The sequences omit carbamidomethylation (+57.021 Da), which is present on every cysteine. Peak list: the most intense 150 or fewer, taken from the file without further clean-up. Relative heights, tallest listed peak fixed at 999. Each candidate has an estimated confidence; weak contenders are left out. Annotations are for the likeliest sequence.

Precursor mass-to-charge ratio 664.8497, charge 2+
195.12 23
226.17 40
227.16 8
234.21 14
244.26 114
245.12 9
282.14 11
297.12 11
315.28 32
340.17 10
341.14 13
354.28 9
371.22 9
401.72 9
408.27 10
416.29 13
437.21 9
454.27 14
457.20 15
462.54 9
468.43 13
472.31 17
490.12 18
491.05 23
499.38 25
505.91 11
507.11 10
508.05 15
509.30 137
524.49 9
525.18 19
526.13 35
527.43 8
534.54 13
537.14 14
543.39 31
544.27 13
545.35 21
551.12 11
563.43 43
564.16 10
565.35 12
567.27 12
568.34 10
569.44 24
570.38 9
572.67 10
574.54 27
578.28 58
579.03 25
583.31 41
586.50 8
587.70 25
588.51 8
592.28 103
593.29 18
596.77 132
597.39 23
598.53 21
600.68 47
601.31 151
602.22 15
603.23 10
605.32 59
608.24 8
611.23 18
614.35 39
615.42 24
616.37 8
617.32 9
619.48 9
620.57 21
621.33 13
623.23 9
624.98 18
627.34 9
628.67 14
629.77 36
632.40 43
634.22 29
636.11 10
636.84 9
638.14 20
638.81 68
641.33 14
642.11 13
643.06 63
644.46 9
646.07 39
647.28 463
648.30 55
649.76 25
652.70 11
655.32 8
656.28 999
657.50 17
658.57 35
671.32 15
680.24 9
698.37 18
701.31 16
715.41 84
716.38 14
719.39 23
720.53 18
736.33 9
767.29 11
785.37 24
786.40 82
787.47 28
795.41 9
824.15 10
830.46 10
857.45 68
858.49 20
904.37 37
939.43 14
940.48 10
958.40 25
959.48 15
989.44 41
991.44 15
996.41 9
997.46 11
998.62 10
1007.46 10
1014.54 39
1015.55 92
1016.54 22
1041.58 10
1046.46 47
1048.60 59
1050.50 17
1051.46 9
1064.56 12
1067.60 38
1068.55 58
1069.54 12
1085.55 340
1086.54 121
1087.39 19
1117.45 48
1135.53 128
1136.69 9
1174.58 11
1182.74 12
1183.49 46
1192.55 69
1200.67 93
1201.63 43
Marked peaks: 656.28 [precursor-H2O(2+)], 1085.55 [b12], 1086.54 [b12+i], 244.26 [y2], 1200.67 [y13], 1015.55 [y11], 715.41 [y7], 786.40 [y8], 857.45 [y9], 1068.55 [b12-NH3], 1201.63 [y13+i], 226.17 [y2-H2O], 1014.54 [b11], 614.35 [b7], 1067.60 [b12-H2O], 315.28 [y3], 543.39 [b6], 787.47 [y8+i], 785.37 [b9], 597.39 [b7-NH3], 1016.54 [y11+i], 858.49 [y9+i], 716.38 [y7+i], 1069.54 [b12-NH3+i]
Putative IDs:
* KGQGTAAGNQTAPK | 99%
Error: +0.3 ppm
Matched intensity: 42%
Bonds covered: 8 of 13
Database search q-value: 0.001
Protein match: FK506-binding protein 15 (Fkbp15, Q6P9Q6)
Location: 49-62

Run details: Taxon: Mus musculus. Conditions of this sample: strain: C57BL/6; material: brain cortex. The peptides result from digestion with trypsin. Spectra were recorded on Orbitrap Fusion Lumos using CID fragmentation. The fragment scans are low resolution (about ±0.5 m/z).